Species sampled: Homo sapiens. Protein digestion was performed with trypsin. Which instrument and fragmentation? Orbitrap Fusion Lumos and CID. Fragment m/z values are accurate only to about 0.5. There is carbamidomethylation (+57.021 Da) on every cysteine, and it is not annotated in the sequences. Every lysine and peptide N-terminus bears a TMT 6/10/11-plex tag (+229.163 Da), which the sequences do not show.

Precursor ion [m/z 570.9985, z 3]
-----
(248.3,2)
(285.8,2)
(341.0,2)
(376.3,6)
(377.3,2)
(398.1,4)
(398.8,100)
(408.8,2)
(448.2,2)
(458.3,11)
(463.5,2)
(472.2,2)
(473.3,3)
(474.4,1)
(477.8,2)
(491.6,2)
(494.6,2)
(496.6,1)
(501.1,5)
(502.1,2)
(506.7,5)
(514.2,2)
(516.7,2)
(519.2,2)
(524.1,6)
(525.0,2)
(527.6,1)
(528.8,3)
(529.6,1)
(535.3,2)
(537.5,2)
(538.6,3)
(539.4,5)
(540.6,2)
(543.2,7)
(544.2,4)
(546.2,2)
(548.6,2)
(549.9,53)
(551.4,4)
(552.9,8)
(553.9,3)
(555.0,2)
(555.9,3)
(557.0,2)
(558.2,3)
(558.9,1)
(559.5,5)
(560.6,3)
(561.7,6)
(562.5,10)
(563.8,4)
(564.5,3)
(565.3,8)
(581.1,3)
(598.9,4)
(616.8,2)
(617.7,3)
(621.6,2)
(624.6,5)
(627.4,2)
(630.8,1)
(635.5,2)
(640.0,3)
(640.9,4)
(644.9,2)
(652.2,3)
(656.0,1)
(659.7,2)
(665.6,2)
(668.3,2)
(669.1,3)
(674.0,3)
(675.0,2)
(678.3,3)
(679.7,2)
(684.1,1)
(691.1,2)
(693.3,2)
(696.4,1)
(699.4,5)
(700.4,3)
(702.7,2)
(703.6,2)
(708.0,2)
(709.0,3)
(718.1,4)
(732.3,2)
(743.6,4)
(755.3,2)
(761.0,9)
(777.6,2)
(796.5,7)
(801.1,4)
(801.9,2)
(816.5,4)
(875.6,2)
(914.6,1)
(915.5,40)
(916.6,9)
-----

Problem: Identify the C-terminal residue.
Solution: That is lysine (K).

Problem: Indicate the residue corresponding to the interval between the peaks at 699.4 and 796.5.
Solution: The peaks are 97.1 apart, matching proline (P) with residue mass 97.1.

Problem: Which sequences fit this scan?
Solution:
1. FVPQDVPPEPK: 90%

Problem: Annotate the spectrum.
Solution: 376.3: y1, 398.8: y5++, 458.3: b2-H2O or b6++, 473.3: y2, 474.4: y2 M+1, 565.3: precursor-H2O+++, 699.4: y4, 700.4: y4 M+1, 796.5: y5, 816.5: b5, 915.5: b6, 916.6: b6 M+1

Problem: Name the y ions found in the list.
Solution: y1, y2, y4 and y5.

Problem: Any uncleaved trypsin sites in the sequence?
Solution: Count: 0.

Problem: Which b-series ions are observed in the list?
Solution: b5 and b6.